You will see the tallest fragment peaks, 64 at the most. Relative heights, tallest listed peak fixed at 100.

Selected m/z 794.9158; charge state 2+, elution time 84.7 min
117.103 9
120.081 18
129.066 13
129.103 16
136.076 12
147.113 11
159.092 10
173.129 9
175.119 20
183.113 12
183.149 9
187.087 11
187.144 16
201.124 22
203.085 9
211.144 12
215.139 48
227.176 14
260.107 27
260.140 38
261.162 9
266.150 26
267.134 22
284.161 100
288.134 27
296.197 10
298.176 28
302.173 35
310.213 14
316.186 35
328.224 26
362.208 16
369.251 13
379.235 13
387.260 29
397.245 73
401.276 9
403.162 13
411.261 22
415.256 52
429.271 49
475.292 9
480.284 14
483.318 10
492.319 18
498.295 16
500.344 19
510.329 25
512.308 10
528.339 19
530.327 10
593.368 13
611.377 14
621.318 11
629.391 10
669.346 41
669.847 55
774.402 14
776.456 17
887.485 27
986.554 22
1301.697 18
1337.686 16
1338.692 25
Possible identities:
1. TWDSLVLDEAQAIK, probability 90%
Elemental formula: C71H113N17O24
Calculated monoisotopic mass: 1587.8144 Da
Mass error: +1.6 ppm
Explained intensity: 15%
Bond coverage: 7 of 13
Taxon: Myxococcus xanthus
Observed mass: 1587.817 Da
Order not fixed by the main ion series: T1-W2, S4-L5, D8-E9, A10-I13
Ion assignments:
117.103 9 none
120.081 18 none
129.066 13 none
129.103 16 y1-18
136.076 12 none
147.113 11 y1
159.092 10 Imm-W
173.129 9 none
175.119 20 none
183.113 12 none
183.149 9 none
187.087 11 none
187.144 16 none
201.124 22 none
203.085 9 none
211.144 12 none
215.139 48 none
227.176 14 none
260.107 27 none
260.140 38 a2
261.162 9 none
266.150 26 none
267.134 22 none
284.161 100 none
288.134 27 b2
296.197 10 none
298.176 28 none
302.173 35 none
310.213 14 none
316.186 35 none
328.224 26 none
362.208 16 none
369.251 13 none
379.235 13 none
387.260 29 none
397.245 73 none
401.276 9 none
403.162 13 b3
411.261 22 none
415.256 52 none
429.271 49 none
475.292 9 none
480.284 14 none
483.318 10 none
492.319 18 none
498.295 16 none
500.344 19 none
510.329 25 none
512.308 10 none
528.339 19 none
530.327 10 y5
593.368 13 none
611.377 14 none
621.318 11 none
629.391 10 none
669.346 41 none
669.847 55 none
774.402 14 y7
776.456 17 none
887.485 27 y8
986.554 22 y9
1301.697 18 y12
1337.686 16 none
1338.692 25 none

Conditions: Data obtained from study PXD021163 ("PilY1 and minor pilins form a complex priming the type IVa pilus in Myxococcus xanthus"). The sample was prepared from Myxococcus xanthus DK 1622. Sample details: strain: DK1622 derivative. For digestion, trypsin was used. What were the spectra measured on? Q Exactive.